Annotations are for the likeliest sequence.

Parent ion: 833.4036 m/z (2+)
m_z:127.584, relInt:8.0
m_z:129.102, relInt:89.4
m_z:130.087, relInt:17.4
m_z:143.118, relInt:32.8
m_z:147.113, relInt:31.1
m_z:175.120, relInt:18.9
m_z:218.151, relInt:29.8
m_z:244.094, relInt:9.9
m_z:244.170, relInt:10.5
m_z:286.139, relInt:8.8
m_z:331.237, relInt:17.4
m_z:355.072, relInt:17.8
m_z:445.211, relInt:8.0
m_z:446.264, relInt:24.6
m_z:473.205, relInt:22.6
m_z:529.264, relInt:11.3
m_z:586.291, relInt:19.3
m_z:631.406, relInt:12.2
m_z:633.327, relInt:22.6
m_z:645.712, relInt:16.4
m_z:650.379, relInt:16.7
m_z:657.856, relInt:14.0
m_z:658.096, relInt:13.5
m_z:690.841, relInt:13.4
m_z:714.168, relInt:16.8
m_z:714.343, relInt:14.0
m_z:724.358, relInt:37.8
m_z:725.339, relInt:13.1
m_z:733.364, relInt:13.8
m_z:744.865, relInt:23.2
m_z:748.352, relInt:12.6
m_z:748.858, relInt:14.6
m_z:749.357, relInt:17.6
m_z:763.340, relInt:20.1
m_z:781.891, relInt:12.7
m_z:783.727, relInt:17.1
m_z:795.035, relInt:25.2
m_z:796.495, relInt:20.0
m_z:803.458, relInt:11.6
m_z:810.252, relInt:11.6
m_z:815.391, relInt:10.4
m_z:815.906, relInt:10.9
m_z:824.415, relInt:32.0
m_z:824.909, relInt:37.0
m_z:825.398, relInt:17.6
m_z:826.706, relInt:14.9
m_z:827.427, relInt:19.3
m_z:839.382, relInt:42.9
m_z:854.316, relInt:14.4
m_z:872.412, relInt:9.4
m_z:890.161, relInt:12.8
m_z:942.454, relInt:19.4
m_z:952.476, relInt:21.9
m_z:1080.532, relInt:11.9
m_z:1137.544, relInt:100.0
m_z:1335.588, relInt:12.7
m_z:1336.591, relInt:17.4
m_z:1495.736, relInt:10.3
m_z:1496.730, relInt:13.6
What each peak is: 129.102 -> y1-H2O; 130.087 -> y1-NH3; 143.118 -> a2; 147.113 -> y1; 218.151 -> y2; 286.139 -> b3; 331.237 -> y3; 446.264 -> y4; 529.264 -> b5; 586.291 -> b6; 633.327 -> y11++; 690.841 -> y12++; 714.343 -> b7; 724.358 -> y6; 748.352 -> y13++; 748.858 -> y13++ iso1; 749.357 -> y13++ iso2; 824.415 -> prec-H2O++; 824.909 -> prec-NH3++; 827.427 -> b8; 839.382 -> y7; 942.454 -> b9; 952.476 -> y8; 1080.532 -> y9; 1137.544 -> y10; 1335.588 -> b12; 1336.591 -> b12 iso1
Assignment: GIDDKGQIDYDDLAK
Estimated probability: 99%
PTMs: none | Chemical formula: C71H112N18O28 | Theoretical neutral mass: 1664.7893 Da | Error: +2.0 ppm | Explained intensity: 61% | Bonds covered: 12 of 14 | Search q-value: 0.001 | Neutral mass: 1664.793 Da | Stretches of unproven order: G1-I2, Y10-D11

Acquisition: Peptides were generated by digestion with trypsin. Acquisition: HCD on LTQ Orbitrap Elite.